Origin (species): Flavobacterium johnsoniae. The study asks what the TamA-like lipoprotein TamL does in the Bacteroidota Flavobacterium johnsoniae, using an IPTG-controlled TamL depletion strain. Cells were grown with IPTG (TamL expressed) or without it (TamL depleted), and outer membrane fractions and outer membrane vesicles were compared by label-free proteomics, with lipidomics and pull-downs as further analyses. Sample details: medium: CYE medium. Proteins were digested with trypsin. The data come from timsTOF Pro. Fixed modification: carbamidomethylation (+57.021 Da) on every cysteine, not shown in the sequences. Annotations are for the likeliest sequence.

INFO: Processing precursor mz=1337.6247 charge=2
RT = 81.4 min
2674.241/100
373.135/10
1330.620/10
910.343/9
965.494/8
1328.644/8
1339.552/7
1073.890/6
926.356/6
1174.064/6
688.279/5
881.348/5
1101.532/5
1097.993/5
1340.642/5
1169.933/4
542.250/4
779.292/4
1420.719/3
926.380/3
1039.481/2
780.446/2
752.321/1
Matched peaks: 373.135 -> b3; 779.292 -> b6; 926.356 -> b7; 965.494 -> y8; 1328.644 -> precursor-H2O^2; 2674.241 -> precursor
Potential peptides: {"ENEWGYFPSVSGGWIVSNEEFLK": "toss-up"}
Precursor neutral mass: 2673.235 Da